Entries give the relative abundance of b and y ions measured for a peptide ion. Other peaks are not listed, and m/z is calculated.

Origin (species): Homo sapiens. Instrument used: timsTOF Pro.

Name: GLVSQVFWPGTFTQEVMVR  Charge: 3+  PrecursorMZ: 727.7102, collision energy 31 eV
405.228;41% y3|485.272;81% b5|504.296;45% y4|505.260;100% y8^2+|584.340;9% b6|
632.821;38% y11^2+|633.339;58% y5|725.861;61% y12^2+|761.397;64% y6|862.445;46% y7

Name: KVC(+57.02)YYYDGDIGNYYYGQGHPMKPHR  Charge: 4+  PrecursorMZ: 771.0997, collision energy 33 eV
383.213;100% y6^2+|388.201;62% b3|409.231;91% y3|439.199;73% b6^2+|480.253;28% y8^2+|
537.326;20% y4|551.265;29% b4|572.793;81% y10^2+|582.737;60% b9^2+|654.325;51% y11^2+|
667.790;48% b11^2+|668.366;30% y5|714.328;39% b5|735.857;85% y12^2+|765.419;44% y6|
806.343;82% b13^2+|817.388;53% y13^2+|874.410;45% y14^2+|877.391;7% b6|902.920;99% y15^2+|
959.462;48% y16^2+|959.499;5% y8|992.418;23% b7|1016.976;57% y17^2+|1045.487;40% y18^2+|
1144.579;26% y10|1164.467;39% b9|1277.551;27% b10|1334.572;55% b11

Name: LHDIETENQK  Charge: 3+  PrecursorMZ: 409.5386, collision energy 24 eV
251.150;53% b2|366.177;100% b3|479.261;32% b4|518.257;28% y4|619.305;31% y5

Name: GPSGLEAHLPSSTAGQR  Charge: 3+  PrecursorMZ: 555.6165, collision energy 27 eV
242.114;61% b3|375.182;76% b8^2+|402.204;80% y8^2+|480.251;87% b10^2+|527.275;65% y10^2+|
532.284;21% y5|562.794;17% y11^2+|612.299;78% b7|619.316;45% y6|627.315;70% y12^2+|
706.348;42% y7|712.368;63% y14^2+|749.358;24% b8|755.884;100% y15^2+|803.401;39% y8|
804.410;54% y16^2+|862.442;79% b9|916.485;42% y9|1046.526;29% b11

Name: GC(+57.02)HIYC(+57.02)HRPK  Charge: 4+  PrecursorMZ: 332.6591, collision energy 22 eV
269.166;9% y4^2+|355.118;57% b3|400.267;66% y3|537.326;87% y4|697.356;100% y5|
860.420;67% y6

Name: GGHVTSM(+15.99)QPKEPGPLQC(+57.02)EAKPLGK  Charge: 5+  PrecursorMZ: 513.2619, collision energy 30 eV
252.109;100% b3|317.218;37% y3|414.271;21% y4|452.225;19% b5|456.206;33% b9^2+|
539.257;18% b6|542.366;22% y5|584.774;27% b11^2+|613.403;30% y6|661.812;23% b13^2+|
814.351;19% b8|826.445;16% y15^2+|902.476;13% y8

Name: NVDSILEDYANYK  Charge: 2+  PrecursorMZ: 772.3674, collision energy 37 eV
310.176;66% y2|329.146;59% b3|416.178;100% b4|424.219;48% y3|495.256;62% y4|
529.262;59% b5|642.346;22% b6|658.320;50% y5|773.346;72% y6|886.415;56% b8|
902.389;96% y7|1015.473;65% y8|1128.557;50% y9|1330.616;65% y11